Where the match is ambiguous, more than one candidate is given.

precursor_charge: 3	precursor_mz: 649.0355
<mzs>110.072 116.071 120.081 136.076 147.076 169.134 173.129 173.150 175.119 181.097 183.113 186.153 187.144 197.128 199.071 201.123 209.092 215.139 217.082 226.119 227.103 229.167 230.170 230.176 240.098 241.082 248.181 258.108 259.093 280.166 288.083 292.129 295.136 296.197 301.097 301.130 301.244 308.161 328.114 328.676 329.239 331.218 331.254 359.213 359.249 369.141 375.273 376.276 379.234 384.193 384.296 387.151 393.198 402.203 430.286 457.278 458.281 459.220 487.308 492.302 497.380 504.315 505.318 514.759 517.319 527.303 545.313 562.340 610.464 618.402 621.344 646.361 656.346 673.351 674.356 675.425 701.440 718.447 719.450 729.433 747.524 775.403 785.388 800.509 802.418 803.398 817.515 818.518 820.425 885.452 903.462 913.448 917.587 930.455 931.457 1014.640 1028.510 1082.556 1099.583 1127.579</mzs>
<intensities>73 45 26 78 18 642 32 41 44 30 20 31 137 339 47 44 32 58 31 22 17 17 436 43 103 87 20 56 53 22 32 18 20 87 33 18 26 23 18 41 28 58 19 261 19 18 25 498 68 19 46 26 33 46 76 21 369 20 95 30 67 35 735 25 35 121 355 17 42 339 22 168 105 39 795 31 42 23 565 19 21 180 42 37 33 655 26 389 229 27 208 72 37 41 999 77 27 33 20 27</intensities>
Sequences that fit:
* [TMT6plex]-EVSEEQPVVTLEK[TMT6plex]	confident
Modified residues: a TMT 6/10/11-plex tag on the N-terminus and a TMT 6/10/11-plex tag on K13
Molecular formula: C80[13C]8H147N17[15N]2O29
Backbone bonds with an ion: 12 of 12
From protein: Nuclear autoantigenic sperm protein (NASP, P49321)
Location: 276-288
Protein's organism: Homo sapiens
Precursor neutral mass: 1944.085 Da
Peaks accounted for: 931.46 [b(6)], 674.36 [b(4)], 505.32 [y(2)], 803.40 [b(5)], 169.13 [internal PV-28], 719.45 [y(4)], 376.28 [y(1)], 230.17 [cleaved tag], 818.52 [y(5)], 458.28 [b(2)], 545.31 [b(3)], 197.13 [internal PV], 618.40 [y(3)], 359.21 [b(1)], 903.46 [a(6)], 775.40 [a(5)], 646.36 [a(4)], 187.14 [internal TL-28], 527.30 [b(3)-18], 656.35 [b(4)-18], 240.10 [internal EQ-18], 487.31 [y(2)-18], 296.20 [internal PVV], 241.08 [internal EE-18], 1014.64 [y(7)], 430.29 [a(2)], 913.45 [b(6)-18], 331.22 [a(1)], 215.14 [internal TL], 258.11 [internal EQ], 259.09 [internal EE], 199.07 [internal SE-18], 201.12 [internal VT], 701.44 [y(4)-18], 785.39 [b(5)-18], 800.51 [y(5)-18], 917.59 [y(6)], 517.32 [a(3)], 173.13 [internal VT-28], 217.08 [internal SE], 1028.51 [b(7)], 1127.58 [b(8)], 387.15 [internal EEQ], 226.12 [internal QP], 183.11 [internal VT-18], 1099.58 [a(8)], 359.25 [y(1)-17], 369.14 [internal EEQ-18]

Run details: The sample material stems from Homo sapiens. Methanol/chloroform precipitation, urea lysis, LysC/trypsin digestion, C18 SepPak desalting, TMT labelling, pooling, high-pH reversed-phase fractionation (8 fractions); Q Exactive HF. The sample: run type: fraction series; material: cells; fraction: 2. The protease here was trypsin. Fragment spectra were generated by HCD and measured on Q Exactive HF.